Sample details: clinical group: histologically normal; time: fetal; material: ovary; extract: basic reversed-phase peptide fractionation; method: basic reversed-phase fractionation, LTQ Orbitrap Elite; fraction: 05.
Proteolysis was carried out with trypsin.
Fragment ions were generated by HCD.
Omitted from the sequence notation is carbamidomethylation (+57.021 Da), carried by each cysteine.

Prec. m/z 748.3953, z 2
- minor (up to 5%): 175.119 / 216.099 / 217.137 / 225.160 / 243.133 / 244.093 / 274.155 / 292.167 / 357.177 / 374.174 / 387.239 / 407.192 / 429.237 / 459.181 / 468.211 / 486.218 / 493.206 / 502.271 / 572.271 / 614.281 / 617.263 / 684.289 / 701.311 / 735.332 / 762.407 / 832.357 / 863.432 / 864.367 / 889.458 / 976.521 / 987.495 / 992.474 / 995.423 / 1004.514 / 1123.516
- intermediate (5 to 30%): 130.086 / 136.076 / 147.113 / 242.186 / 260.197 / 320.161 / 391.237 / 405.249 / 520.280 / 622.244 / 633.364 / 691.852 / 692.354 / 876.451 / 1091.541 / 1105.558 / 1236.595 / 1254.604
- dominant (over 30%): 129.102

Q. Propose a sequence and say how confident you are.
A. LKYSQNELEMIK
P(correct): 99%
Alternative assignments: nothing close

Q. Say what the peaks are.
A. y1-H2O (129.102), y1-NH3 (130.086), immonium Y (136.076), y1 (147.113), int SQ (216.099), b2-NH3 (225.160), b2 (242.186), int EL (243.133), int NE (244.093), y2 (260.197), int KY (292.167), int NEL (357.177), int LEM (374.174), b3-H2O (387.239), y3 (391.237), b3 (405.249), int SQNE (459.181), int NELE (486.218), int YSQN (493.206), y4-H2O (502.271), y4 (520.280), y5 (633.364), y11++ (691.852), y11++ iso1 (692.354), y6 (762.407), b7 (863.432), y7 (876.451), y8 (1004.514), y9 (1091.541), b9 (1105.558), b10 (1236.595), y10 (1254.604)

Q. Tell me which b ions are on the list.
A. b2, b3, b7, b9 and b10.

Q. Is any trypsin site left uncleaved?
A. Missed cleavages: 1; C-terminal to K2.

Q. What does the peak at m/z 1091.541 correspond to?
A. m/z 1091.541 is y9: the last 9 residues (SQNELEMIK), charge 1+.

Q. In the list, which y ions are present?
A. y1, y2, y3, y4, y5, y6, y7, y8, y9, y10 and y11.